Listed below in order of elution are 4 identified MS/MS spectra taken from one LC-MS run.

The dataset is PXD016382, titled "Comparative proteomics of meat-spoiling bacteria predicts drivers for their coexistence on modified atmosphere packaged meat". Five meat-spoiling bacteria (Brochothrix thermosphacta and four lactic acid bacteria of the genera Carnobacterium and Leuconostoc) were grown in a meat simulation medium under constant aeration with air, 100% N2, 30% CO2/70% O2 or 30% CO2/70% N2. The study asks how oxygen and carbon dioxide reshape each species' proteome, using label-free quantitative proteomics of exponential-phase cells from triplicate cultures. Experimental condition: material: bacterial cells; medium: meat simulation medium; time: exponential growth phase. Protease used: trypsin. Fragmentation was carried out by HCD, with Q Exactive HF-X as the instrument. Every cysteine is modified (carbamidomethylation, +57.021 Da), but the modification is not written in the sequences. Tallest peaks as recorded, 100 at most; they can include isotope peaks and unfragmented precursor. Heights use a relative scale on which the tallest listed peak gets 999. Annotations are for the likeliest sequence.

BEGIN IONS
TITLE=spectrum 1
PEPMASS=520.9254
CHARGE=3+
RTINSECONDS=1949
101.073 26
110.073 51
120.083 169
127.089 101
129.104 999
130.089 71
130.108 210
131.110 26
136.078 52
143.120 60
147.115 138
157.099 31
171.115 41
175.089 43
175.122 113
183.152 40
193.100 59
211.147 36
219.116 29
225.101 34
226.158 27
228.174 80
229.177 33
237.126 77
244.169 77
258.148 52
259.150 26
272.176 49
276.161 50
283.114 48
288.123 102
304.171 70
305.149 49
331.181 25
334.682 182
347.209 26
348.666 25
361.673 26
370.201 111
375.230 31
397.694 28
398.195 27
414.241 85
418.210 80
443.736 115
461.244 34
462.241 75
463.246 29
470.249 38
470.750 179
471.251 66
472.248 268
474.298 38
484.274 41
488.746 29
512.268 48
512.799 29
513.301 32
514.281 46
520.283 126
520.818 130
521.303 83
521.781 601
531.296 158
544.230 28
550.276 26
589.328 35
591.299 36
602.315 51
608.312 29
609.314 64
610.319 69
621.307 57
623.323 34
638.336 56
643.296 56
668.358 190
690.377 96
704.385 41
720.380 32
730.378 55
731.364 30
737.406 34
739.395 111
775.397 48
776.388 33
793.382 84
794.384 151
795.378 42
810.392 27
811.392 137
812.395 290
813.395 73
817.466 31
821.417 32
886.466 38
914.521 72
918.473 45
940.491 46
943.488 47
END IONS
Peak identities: 110.073: Imm-H; 129.104: y1-H2O; 130.089: y1-NH3; 130.108: y1-H2O 13C; 131.110: y1-H2O 13C2; 143.120: a2; 147.115: y1; 171.115: b2; 258.148: b3; 276.161: y2; 361.673: b7-H2O 2+; 375.230: y3; 474.298: y4; 589.328: y5; 643.296: b6; 690.377: y6; 821.417: y7; 918.473: y8
Candidates, best first: {"VASHM(ox)TPMTDVVEK": "90%"}

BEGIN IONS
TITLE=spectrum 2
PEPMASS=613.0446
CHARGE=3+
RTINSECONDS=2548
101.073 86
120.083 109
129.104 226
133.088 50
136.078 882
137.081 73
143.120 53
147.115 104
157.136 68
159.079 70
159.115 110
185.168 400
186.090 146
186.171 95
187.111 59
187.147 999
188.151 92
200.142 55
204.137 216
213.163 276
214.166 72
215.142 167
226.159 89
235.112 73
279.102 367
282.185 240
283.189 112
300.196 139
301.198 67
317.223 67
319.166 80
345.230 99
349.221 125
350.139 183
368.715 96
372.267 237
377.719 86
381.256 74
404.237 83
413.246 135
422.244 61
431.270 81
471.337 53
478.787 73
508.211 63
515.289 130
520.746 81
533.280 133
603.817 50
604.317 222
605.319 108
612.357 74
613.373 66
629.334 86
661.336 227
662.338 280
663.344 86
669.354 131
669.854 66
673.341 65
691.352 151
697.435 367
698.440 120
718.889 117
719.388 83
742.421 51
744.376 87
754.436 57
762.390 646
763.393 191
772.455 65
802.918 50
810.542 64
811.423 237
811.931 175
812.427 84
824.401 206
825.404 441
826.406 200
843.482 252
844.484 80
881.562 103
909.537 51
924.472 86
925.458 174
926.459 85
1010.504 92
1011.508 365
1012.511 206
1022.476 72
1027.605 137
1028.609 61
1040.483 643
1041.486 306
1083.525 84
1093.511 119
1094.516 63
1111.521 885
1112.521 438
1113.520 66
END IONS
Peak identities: 120.083: b2-NH3 2+; 129.104: y1-H2O; 147.115: y1; 349.221: y6 2+; 372.267: y3; 377.719: b7-H2O 2+; 422.244: b8 2+; 471.337: y4; 478.787: b9 2+; 697.435: y6; 698.440: y6 13C; 754.436: b7-H2O; 843.482: b8; 844.484: b8 13C; 881.562: y8; 1027.605: b10; 1028.609: b10 13C
Candidates, best first: {"RVLNSTTALALPEVPKK": "90%"}
Probable second peptide in the scan: VLSVYGGSDIGR/2 at m/z 611.83, with 213.163: b2; 300.196: b3; 345.230: y3; 604.317: y6; 661.336: y7; 824.401: y8; 1010.504: y10

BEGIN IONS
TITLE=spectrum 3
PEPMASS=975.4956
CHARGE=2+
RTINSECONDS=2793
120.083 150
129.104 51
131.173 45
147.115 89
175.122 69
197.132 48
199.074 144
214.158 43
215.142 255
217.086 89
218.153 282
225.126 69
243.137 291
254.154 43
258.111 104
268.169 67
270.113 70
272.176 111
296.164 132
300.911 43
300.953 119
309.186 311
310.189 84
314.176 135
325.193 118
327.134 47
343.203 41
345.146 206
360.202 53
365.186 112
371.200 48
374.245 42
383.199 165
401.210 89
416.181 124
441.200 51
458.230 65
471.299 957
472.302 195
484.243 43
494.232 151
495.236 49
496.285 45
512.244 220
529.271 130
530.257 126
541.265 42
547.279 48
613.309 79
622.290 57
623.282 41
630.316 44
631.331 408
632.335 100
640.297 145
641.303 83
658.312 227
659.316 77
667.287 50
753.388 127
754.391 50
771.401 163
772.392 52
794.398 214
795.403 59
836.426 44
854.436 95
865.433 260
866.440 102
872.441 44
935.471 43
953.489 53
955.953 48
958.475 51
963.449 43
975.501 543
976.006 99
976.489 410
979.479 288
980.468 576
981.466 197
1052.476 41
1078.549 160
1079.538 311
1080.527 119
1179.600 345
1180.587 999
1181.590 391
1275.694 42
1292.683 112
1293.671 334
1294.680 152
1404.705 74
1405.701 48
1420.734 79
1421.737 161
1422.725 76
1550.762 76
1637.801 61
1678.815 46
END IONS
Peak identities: 129.104: y1-H2O; 147.115: y1; 199.074: internal SE-H2O; 215.142: a2; 217.086: internal SE; 218.153: y2; 225.126: b2-H2O; 243.137: b2; 254.154: internal PGV; 258.111: internal EQ; 296.164: b3-H2O; 314.176: b3; 325.193: internal PGVA; 327.134: internal SEQ-H2O; 343.203: internal QIT; 345.146: internal SEQ; 371.200: internal EQI; 374.245: y4; 383.199: b4-H2O; 401.210: b4; 416.181: internal ASEQ; 458.230: internal SEQI; 471.299: y5; 472.302: y5 13C; 512.244: b5-H2O; 530.257: b5; 630.316: a6; 631.331: y6; 632.335: y6 13C; 640.297: b6-H2O; 641.303: b6-H2O 13C; 658.312: b6; 659.316: b6 13C; 753.388: b7-H2O; 754.391: b7-H2O 13C; 771.401: b7; 794.398: y7; 795.403: y7 13C; 854.436: y16 2+; 865.433: y8; 866.440: y8 13C; 872.441: b8; 975.501: parent 2+; 976.006: parent 2+ 13C; 979.479: y9; 1078.549: y10; 1179.600: y11; 1292.683: y12; 1420.734: y13
Candidates, best first: {"ELASEQITVNAYCPGVAK": "99%"}

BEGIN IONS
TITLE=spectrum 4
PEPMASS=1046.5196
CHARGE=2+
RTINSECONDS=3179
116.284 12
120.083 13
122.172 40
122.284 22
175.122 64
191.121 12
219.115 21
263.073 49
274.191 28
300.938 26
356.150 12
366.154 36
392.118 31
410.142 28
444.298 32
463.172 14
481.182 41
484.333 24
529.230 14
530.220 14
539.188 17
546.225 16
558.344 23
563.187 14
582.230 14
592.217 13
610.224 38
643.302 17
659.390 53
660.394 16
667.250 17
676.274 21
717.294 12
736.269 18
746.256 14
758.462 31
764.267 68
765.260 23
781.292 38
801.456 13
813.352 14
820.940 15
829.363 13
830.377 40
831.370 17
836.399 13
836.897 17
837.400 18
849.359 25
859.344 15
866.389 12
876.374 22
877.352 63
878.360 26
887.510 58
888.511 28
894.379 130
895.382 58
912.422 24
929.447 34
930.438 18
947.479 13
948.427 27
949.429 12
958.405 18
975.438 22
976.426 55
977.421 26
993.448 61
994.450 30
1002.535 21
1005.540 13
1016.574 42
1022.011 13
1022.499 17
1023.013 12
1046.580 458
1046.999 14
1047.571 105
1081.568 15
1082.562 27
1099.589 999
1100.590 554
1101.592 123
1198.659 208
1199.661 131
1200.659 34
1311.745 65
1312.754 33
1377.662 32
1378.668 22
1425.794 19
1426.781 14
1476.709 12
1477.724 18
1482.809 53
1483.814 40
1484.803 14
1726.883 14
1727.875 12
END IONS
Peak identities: 120.083: Imm-F; 175.122: y1; 191.121: a2; 219.115: b2; 263.073: internal M(ox)D; 274.191: y2; 366.154: b3; 392.118: internal M(ox)DE; 410.142: internal FM(ox)D; 444.298: y4; 463.172: b4-H2O; 481.182: b4; 539.188: internal FM(ox)DE; 546.225: b5-CH4SO; 558.344: y5; 582.230: a5; 592.217: b5-H2O; 610.224: b5; 659.390: y6; 660.394: y6 13C; 667.250: b6; 717.294: b7-CH4SO; 758.462: y7; 764.267: b7-NH3; 781.292: b7; 830.377: b8-CH4SO; 866.389: a8; 876.374: b8-H2O; 877.352: b8-NH3; 878.360: b8-NH3 13C; 887.510: y8; 888.511: y8 13C; 894.379: b8; 895.382: b8 13C; 929.447: b9-CH4SO; 975.438: b9-H2O; 976.426: b9-NH3; 977.421: b9-NH3 13C; 993.448: b9; 994.450: b9 13C; 1002.535: y9; 1082.562: y10-NH3; 1099.589: y10; 1100.590: y10 13C; 1101.592: y10 13C2; 1198.659: y11; 1199.661: y11 13C; 1200.659: y11 13C2; 1311.745: y12; 1312.754: y12 13C; 1425.794: y13; 1482.809: y14; 1483.814: y14 13C; 1726.883: y16; 1727.875: y16 13C
Candidates, best first: {"AFM(ox)DEGNLVPDEVTNGIVR": "99%"}